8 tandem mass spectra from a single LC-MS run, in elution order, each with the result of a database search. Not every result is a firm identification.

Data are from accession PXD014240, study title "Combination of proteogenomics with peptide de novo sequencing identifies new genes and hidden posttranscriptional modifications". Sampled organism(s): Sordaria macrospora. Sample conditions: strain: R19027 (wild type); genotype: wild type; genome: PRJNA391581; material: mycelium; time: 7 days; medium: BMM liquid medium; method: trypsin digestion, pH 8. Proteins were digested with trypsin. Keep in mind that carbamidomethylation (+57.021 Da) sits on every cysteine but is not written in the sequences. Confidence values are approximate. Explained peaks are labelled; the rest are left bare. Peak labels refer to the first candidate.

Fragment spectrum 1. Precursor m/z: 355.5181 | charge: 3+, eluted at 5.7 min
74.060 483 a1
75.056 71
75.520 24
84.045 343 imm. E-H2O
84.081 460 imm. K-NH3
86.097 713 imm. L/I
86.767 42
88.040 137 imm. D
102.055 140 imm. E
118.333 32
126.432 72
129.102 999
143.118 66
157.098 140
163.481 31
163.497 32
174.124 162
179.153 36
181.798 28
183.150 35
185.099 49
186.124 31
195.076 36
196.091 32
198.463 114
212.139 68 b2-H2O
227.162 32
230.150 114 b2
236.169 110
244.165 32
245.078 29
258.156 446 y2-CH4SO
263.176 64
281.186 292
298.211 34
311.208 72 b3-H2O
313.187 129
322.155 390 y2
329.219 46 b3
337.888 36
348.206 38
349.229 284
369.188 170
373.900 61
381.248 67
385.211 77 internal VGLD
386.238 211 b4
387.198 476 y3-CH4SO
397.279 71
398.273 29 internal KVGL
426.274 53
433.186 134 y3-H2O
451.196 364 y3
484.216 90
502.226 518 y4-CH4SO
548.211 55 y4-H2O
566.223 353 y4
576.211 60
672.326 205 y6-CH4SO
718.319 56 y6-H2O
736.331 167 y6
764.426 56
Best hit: TKVGLDEM[Oxidation]R (99%)
Chemical formula: C43H77N13O16S
Backbone bonds with an ion: 6 of 8
From protein: 5'-deoxynucleotidase (SMACR_01136, A0A8S8ZU13)
Location: 216-224
Residues whose order the peaks leave open: T1-K2, M8-R9

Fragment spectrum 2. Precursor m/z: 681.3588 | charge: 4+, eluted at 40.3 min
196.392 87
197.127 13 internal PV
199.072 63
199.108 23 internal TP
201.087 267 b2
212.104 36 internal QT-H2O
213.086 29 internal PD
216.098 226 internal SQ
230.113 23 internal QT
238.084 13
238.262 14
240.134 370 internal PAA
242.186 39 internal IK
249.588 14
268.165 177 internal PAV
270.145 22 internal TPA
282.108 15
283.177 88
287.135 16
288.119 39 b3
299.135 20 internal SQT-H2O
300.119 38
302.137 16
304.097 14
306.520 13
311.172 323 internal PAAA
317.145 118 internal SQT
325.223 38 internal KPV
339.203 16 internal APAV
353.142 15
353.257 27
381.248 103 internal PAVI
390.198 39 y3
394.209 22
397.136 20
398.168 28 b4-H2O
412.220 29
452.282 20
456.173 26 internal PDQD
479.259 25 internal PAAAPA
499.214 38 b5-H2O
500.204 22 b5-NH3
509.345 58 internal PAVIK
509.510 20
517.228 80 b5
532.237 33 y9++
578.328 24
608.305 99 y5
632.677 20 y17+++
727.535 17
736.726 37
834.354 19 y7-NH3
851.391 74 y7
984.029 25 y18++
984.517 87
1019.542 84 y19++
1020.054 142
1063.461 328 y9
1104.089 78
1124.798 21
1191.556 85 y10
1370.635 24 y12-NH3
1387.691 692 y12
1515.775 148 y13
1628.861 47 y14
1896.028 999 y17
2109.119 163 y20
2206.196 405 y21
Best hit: AESQTPAAAPAVIKPVKPDQDAFNEK (99%)
Chemical formula: C120H192N32O40
Backbone bonds with an ion: 15 of 25
From protein: Nuclear segregation protein (SMACR_01685, A0A8S9A1Y0)
Location: 2-27
Residues whose order the peaks leave open: A1-E2, Q4-T5, P10-V12, P15-V16, P18-D19, Q20-D21, A22-F23, N24-K26

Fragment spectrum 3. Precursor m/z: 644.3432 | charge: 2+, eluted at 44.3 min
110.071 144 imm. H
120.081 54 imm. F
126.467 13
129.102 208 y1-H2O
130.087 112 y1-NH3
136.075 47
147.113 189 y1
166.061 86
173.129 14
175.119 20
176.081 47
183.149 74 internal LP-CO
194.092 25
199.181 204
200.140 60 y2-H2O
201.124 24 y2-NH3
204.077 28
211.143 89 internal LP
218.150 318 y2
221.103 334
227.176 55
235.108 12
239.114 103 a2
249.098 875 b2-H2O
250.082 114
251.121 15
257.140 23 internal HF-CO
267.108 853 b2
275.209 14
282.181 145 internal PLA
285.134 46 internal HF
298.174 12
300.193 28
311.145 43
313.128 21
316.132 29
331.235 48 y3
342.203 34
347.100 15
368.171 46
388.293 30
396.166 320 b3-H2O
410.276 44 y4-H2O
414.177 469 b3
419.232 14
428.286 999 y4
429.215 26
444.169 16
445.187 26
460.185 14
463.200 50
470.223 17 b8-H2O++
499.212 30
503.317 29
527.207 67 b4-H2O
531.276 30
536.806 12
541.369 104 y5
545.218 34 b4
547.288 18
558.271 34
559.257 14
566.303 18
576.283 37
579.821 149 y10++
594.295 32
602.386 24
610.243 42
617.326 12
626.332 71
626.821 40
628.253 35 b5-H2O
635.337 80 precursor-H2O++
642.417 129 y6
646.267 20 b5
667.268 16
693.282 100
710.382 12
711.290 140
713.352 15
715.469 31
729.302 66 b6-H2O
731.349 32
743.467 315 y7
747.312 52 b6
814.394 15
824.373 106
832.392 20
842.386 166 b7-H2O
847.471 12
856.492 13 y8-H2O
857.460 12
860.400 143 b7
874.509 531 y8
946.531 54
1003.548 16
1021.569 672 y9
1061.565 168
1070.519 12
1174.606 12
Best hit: EHFMTTLPLAK (99%)
Chemical formula: C59H94N14O16S
Backbone bonds with an ion: 10 of 10
From protein: LYC1 C-terminal domain-containing protein (SMACR_03064, A0A8S8ZV68)
Location: 52-62
Residues whose order the peaks leave open: none
Looks chimeric with: LIDACLVDLKK [z=2] - 227.176 (b2), 275.209 (y2), 342.203 (b3), 388.293 (y3), 503.317 (y4), 602.386 (y5), 715.469 (y6), 1061.565 (y9)

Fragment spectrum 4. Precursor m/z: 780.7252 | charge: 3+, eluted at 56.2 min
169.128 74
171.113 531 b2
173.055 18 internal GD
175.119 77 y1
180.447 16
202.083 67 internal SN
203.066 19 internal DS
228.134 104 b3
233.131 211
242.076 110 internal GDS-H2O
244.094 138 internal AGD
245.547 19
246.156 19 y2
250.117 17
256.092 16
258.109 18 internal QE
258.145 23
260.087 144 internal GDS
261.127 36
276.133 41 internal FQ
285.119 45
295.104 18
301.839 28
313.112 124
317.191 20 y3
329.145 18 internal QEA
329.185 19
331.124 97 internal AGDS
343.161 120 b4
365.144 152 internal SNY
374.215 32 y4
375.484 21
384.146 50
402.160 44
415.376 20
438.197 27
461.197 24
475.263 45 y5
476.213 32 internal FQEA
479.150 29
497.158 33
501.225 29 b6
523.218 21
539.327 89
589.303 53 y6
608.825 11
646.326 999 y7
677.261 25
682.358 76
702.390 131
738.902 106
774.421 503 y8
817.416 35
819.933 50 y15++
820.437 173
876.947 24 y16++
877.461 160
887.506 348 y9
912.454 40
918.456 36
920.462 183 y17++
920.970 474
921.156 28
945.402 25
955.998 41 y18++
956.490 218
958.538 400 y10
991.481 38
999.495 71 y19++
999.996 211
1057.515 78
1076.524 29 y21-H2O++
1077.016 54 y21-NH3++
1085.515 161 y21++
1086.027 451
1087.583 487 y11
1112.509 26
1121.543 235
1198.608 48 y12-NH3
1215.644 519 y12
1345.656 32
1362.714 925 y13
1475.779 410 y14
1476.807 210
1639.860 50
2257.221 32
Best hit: VAGDSASNYLFQEALKGNTGAAR (99%)
Chemical formula: C100H158N30O35
Backbone bonds with an ion: 21 of 22
From protein: fumarate reductase (NADH) (SMACR_05782, A0A8S8ZKZ3)
Location: 454-476
Residues whose order the peaks leave open: V1-A2

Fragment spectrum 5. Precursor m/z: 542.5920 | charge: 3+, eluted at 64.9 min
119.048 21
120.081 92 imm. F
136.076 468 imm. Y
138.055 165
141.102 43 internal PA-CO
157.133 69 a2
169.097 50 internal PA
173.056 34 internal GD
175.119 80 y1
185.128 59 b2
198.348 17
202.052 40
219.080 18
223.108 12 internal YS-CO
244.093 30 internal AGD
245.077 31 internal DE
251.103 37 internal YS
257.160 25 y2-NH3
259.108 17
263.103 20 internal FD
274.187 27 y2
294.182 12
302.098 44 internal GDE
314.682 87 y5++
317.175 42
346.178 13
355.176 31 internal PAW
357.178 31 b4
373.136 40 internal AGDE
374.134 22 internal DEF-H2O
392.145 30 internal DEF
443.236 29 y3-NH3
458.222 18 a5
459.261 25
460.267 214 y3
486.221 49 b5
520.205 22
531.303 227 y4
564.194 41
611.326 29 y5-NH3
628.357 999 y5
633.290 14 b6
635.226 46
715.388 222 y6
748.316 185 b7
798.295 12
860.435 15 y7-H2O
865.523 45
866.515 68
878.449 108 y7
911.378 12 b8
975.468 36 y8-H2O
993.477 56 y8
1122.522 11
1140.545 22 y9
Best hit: IAGDEFDYSPAWVR (99%)
Chemical formula: C75H104N18O23
Backbone bonds with an ion: 11 of 13
From protein: NADP-dependent oxidoreductase domain-containing protein (SMACR_03307, A0A8S9A1J7)
Location: 100-113
Residues whose order the peaks leave open: I1-A2, G3-D4

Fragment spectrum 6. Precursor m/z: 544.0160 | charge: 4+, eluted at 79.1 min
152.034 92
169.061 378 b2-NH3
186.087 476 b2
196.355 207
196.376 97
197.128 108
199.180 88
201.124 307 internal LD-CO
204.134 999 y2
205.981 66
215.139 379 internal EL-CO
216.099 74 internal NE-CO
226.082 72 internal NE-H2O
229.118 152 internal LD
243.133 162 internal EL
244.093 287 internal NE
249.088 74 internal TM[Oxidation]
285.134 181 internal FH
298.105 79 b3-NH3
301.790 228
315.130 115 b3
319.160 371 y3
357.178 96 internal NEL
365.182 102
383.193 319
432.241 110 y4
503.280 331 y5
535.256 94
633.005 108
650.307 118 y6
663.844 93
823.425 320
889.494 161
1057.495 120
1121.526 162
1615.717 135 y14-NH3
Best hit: ANELLDIFHHTMTM[Oxidation]ALDGK (70%) / ANELLDIFHHTM[Oxidation]TMALDGK (20%)
The doubt is over which residue is modified.
From protein: Methyltransferase (SMACR_09545, A0A8S8ZWZ3)
Location: 121-139

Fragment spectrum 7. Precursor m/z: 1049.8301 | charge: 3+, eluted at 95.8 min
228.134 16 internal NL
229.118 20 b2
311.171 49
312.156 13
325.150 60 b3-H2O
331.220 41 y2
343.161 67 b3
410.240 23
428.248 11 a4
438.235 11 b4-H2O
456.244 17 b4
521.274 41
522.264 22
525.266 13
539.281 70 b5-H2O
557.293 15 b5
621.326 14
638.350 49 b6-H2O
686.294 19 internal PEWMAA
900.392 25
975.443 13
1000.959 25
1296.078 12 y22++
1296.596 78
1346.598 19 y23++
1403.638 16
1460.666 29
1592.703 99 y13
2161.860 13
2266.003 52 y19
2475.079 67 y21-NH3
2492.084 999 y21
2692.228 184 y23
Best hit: EVNLTVPEWMAAVDMLNECGQISNDRR (90%)
Chemical formula: C131H211N39O45S3
Backbone bonds with an ion: 8 of 26
From protein: Uncharacterized protein (SMACR_00141, A0A8S8ZJ23)
Location: 73-99
Residues whose order the peaks leave open: E1-V2, P7-E8, W9-D14, M15-D25

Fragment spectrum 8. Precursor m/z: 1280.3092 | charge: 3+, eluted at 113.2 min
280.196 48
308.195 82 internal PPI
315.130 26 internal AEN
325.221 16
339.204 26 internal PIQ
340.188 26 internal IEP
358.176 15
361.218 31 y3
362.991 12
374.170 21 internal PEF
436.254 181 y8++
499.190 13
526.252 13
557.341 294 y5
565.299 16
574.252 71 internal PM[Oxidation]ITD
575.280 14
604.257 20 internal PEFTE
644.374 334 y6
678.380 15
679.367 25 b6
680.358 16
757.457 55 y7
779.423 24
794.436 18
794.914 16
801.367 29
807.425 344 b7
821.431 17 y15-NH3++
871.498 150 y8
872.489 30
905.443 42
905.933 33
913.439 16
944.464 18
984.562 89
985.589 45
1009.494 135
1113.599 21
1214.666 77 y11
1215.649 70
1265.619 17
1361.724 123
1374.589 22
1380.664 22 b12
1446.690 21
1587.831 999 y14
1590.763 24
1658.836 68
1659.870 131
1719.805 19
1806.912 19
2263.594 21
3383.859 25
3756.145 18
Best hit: EIEPPIQPM[Oxidation]ITDPELAENFAPEFTELNLSPVVSR (90%)
Chemical formula: C172H268N40O57S
Backbone bonds with an ion: 10 of 33
From protein: Serine/threonine-protein kinase psk1 (SMACR_02918, A0A8S8ZZQ2)
Location: 455-488
Residues whose order the peaks leave open: E1-I6, P8-D12, P13-A20, P21-F23, T24-L26, P30-V31, V32-R34